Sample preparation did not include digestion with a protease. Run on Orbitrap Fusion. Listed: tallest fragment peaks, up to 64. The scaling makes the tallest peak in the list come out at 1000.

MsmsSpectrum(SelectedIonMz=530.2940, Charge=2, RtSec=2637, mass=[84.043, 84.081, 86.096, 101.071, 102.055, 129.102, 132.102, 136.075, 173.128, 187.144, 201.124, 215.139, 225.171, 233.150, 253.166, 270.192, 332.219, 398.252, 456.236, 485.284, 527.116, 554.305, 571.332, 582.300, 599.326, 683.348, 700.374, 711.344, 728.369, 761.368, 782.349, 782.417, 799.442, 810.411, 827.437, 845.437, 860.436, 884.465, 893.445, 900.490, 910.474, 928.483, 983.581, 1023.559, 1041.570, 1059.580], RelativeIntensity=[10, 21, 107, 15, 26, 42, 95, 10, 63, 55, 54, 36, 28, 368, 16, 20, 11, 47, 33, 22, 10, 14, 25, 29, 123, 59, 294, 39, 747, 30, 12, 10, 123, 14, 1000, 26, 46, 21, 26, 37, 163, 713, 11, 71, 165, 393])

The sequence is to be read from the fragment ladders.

Precursor: m/z 530.2940; charge: 2+; neutral mass: 1058.573 Da.

Reading from the C-terminal end, the y series starts at water plus a proton (19.018):
y1 132.102: +113.084 = L/I
y2 233.150: +101.048 = T
y3 332.219: +99.069 = V
From the last y ion to the whole peptide (MH+): 727.36 = a stretch of undetermined residues

b ladder, starting at 1.007 for a proton, read from the N-terminus:
b2 270.192: +269.185 = a gap that fits L/I + R (order open)
b3 398.252: +128.060 = Q
b4 485.284: +87.032 = S
b5 599.326: +114.042 = N
b6 728.369: +129.043 = E
b7 827.437: +99.068 = V
b8 928.483: +101.046 = T
Delta (MH+ - H2O - last b): 113.09 = L/I

These steps get as far as [269.185]QSNEVTL, leaving the gaps open. Each L may be isoleucine.

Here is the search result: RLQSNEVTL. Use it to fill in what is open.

- RL: calculated 269.185, observed 269.185
Whole peptide: calculated 1058.572 Da, measured 1058.573.

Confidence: secure, 99%
Identified fragments:
- 84.043: imm E-H2O
- 86.096: imm L/I
- 101.071: imm Q
- 102.055: imm E
- 132.102: y1
- 173.128: internal VT-CO
- 201.124: internal VT
- 215.139: y2-H2O
- 233.150: y2
- 253.166: b2-NH3
- 270.192: b2
- 332.219: y3
- 398.252: b3
- 456.236: b8-NH3²⁺
- 485.284: b4
- 571.332: a5
- 582.300: b5-NH3
- 599.326: b5
- 700.374: a6
- 711.344: b6-NH3
- 728.369: b6
- 799.442: a7
- 810.411: b7-NH3
- 827.437: b7
- 900.490: a8
- 910.474: b8-H2O
- 928.483: b8
- 1059.580: p